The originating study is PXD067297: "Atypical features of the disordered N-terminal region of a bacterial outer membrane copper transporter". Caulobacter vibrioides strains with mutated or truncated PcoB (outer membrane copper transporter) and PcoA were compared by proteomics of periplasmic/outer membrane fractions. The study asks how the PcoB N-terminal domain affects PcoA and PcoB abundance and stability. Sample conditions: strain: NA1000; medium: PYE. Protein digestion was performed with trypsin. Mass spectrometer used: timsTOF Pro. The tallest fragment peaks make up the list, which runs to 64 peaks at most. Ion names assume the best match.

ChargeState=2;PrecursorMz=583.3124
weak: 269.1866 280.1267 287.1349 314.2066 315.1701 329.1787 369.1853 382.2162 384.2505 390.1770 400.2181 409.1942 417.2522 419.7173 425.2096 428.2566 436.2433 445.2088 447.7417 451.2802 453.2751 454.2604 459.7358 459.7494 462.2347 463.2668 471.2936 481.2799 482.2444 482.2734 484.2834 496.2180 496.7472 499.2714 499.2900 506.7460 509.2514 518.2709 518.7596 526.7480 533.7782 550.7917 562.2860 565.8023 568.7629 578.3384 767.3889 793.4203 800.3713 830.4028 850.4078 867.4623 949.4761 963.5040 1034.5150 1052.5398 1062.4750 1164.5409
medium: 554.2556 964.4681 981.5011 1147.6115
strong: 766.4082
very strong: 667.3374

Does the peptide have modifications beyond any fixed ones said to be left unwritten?
No, none to report.

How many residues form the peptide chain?
The peptide has 10 residues.

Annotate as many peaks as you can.
m/z 287.1349: int ANT
m/z 314.2066: int TVI
m/z 400.2181: b4
m/z 425.2096: y3
m/z 471.2936: a5
m/z 481.2799: b5-H2O
m/z 482.2444: y8-H2O^2+
m/z 499.2900: b5
m/z 554.2556: y4
m/z 667.3374: y5
m/z 766.4082: y6
m/z 867.4623: y7
m/z 963.5040: y8-H2O
m/z 964.4681: y8-NH3
m/z 981.5011: y8
m/z 1034.5150: y9-H2O
m/z 1052.5398: y9

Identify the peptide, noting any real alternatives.
LANTVIESYR (very high, 99%)

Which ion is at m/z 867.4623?
Identity of m/z 867.4623: y7 - the last 7 residues (TVIESYR), charge 1+.

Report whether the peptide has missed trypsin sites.
Zero missed sites.

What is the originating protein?
Phosphoribosylformylglycinamidine synthase subunit PurS (purS, A0A0H3CCH0), residues 66 to 75.